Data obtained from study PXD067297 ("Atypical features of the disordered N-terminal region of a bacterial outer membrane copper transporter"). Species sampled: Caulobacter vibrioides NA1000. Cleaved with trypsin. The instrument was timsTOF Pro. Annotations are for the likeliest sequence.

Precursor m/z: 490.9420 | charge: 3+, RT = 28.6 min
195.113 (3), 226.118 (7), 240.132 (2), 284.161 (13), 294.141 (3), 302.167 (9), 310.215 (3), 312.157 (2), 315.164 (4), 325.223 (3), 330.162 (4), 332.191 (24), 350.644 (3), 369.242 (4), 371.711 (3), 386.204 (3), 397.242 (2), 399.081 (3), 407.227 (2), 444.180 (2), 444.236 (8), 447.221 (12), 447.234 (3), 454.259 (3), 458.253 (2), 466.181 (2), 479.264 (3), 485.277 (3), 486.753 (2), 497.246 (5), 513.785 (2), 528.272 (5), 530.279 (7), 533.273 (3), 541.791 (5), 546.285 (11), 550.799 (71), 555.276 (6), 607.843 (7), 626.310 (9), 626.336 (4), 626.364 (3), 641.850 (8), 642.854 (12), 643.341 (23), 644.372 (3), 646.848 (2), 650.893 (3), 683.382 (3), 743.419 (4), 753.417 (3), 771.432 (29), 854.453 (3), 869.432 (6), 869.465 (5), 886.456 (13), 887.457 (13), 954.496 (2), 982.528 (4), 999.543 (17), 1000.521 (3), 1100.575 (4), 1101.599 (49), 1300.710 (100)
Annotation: 332.191 is y(3), 447.221 is y(4), 546.285 is y(5), 643.341 is y(6), 771.432 is y(7), 886.456 is y(8), 999.543 is y(9), 1100.575 is y(10), 550.799 is y(10)²⁺, 1300.710 is y(12), 315.164 is y(3)-NH3, 528.272 is y(5)-H2O, 626.310 is y(6)-NH3, 753.417 is y(7)-H2O, 869.432 is y(8)-NH3, 982.528 is y(9)-NH3, 541.791 is y(10)-H2O²⁺, 641.850 is y(12)-H2O²⁺, 240.132 is b(3)-H2O, 454.259 is b(5)-H2O, 312.157 is int PVD, 325.223 is int KPV, 330.162 is int TLD, 887.457 is y(8) 13C
Best candidate: GISLTLDKPVDGQK - 99%
PTMs: none | Monoisotopic mass: 1469.8090 Da | Mass error: -3.3 ppm | Bonds covered: 9 of 13 | Precursor neutral mass: 1469.804 Da